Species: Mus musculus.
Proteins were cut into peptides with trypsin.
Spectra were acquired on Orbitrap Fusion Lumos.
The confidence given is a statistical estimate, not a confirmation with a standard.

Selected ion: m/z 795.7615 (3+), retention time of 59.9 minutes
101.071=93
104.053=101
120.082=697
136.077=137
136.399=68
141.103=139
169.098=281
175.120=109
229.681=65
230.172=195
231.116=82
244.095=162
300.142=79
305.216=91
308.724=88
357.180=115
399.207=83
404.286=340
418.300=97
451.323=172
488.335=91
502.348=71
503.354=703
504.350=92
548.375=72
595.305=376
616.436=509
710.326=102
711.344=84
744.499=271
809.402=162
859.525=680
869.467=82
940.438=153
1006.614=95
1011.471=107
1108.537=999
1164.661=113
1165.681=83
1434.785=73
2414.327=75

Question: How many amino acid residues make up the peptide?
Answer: Residue count: 19.

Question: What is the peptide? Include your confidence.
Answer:
1) [TMTpro]-VVLQDFTGIPAMVDFAAMR, probability 99%

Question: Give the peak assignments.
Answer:
101.071: imm(Q)
104.053: imm(M)
120.082: imm(F)
141.103: int PA-CO
169.098: int PA
175.120: y1
231.116: int MV
244.095: int QD
300.142: int PAM
305.216: tag ion
357.180: int LQD
399.207: int PAMV
404.286: b1
503.354: b2
595.305: y5
616.436: b3
710.326: y6
744.499: b4
809.402: y7
859.525: b5
940.438: y8
1011.471: y9
1108.537: y10
1164.661: b8

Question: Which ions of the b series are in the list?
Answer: b1, b2, b3, b4, b5 and b8.

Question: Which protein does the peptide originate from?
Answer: Iron-responsive element-binding protein 2 (Ireb2, Q811J3), residues 86 to 104.

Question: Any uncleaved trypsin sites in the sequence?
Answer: The peptide contains none.

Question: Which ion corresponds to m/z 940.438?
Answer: What appears at m/z 940.438 is y8, namely the last 8 residues (MVDFAAMR), charge 1+.